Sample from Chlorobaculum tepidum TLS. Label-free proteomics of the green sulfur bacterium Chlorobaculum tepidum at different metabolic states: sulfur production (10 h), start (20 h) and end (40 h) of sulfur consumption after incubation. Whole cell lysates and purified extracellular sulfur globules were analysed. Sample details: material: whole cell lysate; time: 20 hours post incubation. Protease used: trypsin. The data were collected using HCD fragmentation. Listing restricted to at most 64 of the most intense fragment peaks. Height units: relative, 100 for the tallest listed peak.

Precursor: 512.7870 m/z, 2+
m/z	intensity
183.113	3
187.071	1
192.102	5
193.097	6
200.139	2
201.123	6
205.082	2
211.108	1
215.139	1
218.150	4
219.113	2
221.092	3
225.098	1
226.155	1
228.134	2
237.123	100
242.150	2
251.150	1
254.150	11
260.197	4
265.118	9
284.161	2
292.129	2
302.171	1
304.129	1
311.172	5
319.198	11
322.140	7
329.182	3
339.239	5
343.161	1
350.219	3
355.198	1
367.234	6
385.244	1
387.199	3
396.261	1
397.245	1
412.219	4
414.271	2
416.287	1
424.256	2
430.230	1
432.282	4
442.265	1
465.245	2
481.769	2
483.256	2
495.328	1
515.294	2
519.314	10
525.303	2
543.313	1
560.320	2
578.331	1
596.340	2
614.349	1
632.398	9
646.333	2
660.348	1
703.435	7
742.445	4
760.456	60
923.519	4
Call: TYGALSLTAK (very strong)
Mods: none
Chemical formula: C46H77N11O15
Calculated mass: 1023.5601 Da
Error: -0.6 ppm
Explained intensity: 73%
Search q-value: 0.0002
Protein match: Acetylornithine aminotransferase (argD, P59316)
Organism: Chlorobaculum tepidum
Residues the ladder does not order: A9-K10
Fragment annotation: 218.150 [y2]; 319.198 [y3]; 432.282 [y4]; 519.314 [y5]; 632.398 [y6]; 703.435 [y7]; 760.456 [y8]; 923.519 [y9]; 265.118 [b2]; 322.140 [b3]; 200.139 [y2-H2O]; 201.123 [y2-NH3]; 302.171 [y3-NH3]; 414.271 [y4-H2O]; 742.445 [y8-H2O]; 304.129 [b3-H2O]; 237.123 [a2]; 193.097 [int. YG-CO]; 215.139 [int. LT]; 221.092 [int. YG]; 242.150 [int. GAL]; 292.129 [int. YGA]; 329.182 [int. GALS]; 385.244 [int. ALSL]